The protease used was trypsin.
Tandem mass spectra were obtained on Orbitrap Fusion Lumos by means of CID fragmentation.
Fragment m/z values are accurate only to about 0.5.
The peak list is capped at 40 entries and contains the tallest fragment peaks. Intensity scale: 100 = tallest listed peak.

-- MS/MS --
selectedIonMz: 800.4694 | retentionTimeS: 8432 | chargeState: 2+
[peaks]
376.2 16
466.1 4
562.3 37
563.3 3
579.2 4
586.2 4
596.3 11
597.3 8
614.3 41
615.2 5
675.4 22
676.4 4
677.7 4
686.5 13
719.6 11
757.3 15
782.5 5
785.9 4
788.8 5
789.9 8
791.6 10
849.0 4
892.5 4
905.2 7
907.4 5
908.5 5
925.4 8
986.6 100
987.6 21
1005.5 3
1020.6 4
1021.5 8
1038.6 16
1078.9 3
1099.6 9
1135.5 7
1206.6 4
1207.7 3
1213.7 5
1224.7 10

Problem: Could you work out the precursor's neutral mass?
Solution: 1598.924 Da, found by subtracting 1.00728 from the m/z and multiplying the difference by 2.

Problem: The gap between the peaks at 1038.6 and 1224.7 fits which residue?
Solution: A residue mass of 186.1, that of tryptophan (W), matches the observed gap of 186.1.

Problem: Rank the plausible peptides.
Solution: DIGTNLPTLLWK(tmt) (very strong)

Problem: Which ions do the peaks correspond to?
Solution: 376.2 (y1 +K(tmt)), 562.3 (y2 +W), 675.4 (y3 +L), 986.6 (y6 +PTL), 1099.6 (y7 +L), 1213.7 (y8 +N), 686.5 (y10++ +GT), 614.3 (b6), 925.4 (b9 +PTL), 1038.6 (b10 +L), 1224.7 (b11 +W), 596.3 (b6-H2O), 907.4 (b9-H2O), 1020.6 (b10-H2O), 1021.5 (b10-NH3), 1206.6 (b11-H2O), 586.2 (a6), 791.6 (precursor-H2O++), 563.3 (y2 isotope), 615.2 (b6 isotope), 676.4 (y3 isotope), 987.6 (y6 isotope)